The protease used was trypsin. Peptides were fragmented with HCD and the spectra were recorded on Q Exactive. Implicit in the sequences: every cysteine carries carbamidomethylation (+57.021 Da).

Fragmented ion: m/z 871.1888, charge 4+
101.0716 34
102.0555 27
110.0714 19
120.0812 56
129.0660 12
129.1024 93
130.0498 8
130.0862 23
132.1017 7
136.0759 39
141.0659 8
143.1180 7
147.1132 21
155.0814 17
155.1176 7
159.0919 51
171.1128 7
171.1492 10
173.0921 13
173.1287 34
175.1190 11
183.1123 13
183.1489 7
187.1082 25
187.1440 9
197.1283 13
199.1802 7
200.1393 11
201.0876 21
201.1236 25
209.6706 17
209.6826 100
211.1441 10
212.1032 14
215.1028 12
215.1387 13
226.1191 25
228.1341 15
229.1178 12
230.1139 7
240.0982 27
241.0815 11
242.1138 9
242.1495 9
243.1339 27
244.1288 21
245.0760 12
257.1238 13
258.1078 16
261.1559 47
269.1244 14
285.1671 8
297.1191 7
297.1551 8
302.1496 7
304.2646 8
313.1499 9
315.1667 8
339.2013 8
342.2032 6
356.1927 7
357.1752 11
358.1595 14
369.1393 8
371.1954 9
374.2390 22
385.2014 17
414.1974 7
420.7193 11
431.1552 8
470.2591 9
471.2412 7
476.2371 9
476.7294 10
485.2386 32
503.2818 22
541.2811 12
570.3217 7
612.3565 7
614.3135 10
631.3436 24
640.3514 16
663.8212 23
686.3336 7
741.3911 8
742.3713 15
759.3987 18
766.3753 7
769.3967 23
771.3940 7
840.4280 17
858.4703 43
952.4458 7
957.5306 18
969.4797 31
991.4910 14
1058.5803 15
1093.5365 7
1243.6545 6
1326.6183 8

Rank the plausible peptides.
QRQQVEAELEDVADKLEEQGGATVVQQELNK
Estimated confidence: very strong, 99%

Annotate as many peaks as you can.
147.1132 -> y1 +K; 261.1559 -> y2 +N; 374.2390 -> y3 +L; 503.2818 -> y4 +E; 631.3436 -> y5 +Q; 759.3987 -> y6 +Q; 858.4703 -> y7 +V; 957.5306 -> y8 +V; 1058.5803 -> y9 +T; 1243.6545 -> y12 +GGA; 285.1671 -> b2 +QR; 541.2811 -> b4 +QQ; 640.3514 -> b5 +V; 769.3967 -> b6 +E; 385.2014 -> b6(2+); 840.4280 -> b7 +A; 420.7193 -> b7(2+); 969.4797 -> b8 +E; 485.2386 -> b8(2+); 1326.6183 -> b11 +LED; 663.8212 -> b11(2+); 991.4910 -> b17(2+); 129.1024 -> y1-H2O; 130.0862 -> y1-NH3; 244.1288 -> y2-NH3; 614.3135 -> y5-NH3; 741.3911 -> y6-H2O; 742.3713 -> y6-NH3; 371.1954 -> y6-H2O(2+); 470.2591 -> y8-H2O(2+); 952.4458 -> b8-NH3; 476.2371 -> b8-H2O(2+); 476.7294 -> b8-NH3(2+); 101.0716 -> a1; 612.3565 -> a5; 212.1032 -> internal-GAT-H2O; 230.1139 -> internal-GAT; 315.1667 -> internal-ADK; 356.1927 -> internal-QQV; 357.1752 -> internal-QVE; 358.1595 -> internal-LED; 102.0555 -> immonium E

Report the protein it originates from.
Myosin heavy chain (BOX15_Mlig030327g1, A0A267EE99), residues 1132 to 1162; number of other genes with the same peptide: 2.

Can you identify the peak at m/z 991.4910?
At m/z 991.4910: b17(2+), corresponding to the first 17 residues (QRQQVEAELEDVADKLE), charge 2+.

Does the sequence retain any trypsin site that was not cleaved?
2, on the C-terminal side of R2 and K15.

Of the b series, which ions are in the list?
b2, b4, b5, b6, b7, b8, b11 and b17.